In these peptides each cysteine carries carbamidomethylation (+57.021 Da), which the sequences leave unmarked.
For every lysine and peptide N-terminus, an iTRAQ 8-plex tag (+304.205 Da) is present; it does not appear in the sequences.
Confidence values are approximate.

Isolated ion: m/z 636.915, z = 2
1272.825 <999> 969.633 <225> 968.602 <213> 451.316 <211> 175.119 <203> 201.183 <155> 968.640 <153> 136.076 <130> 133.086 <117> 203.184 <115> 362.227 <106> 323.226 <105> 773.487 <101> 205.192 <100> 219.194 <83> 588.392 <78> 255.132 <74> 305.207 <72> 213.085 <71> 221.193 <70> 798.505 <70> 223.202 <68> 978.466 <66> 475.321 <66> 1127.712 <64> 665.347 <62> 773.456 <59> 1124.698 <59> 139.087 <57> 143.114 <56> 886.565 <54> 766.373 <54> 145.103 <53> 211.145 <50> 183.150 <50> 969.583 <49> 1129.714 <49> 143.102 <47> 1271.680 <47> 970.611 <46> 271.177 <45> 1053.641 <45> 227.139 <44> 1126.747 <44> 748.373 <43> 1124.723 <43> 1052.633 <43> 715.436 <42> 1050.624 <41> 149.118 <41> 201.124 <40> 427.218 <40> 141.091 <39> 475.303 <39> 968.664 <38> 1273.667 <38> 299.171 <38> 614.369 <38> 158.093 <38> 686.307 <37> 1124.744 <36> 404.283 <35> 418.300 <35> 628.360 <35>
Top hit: GLLNAIVIR 0.99
PTMs: only the fixed ones
Elemental formula: C51[13C]7H105N16[15N]O14
Bonds covered: 6 of 8
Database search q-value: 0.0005
Taxon: Felis catus
Precursor neutral mass: 1271.815 Da
Peak annotations: 1272.83 (p) | 968.60 (b7-NH3) | 175.12 (y1) | 362.23 (b1) | 773.49 (b5) | 588.39 (b3) | 798.51 (y7) | 475.32 (b2) | 886.57 (b6) | 271.18 (y2-NH3) | 158.09 (y1-NH3)

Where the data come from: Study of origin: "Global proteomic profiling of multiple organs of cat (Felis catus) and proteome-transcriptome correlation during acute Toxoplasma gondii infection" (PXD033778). Species of origin: Felis catus. The sample: time: 7 days post-infection. Cleavage enzyme: trypsin. The experiment used TripleTOF 5600 as its mass spectrometer.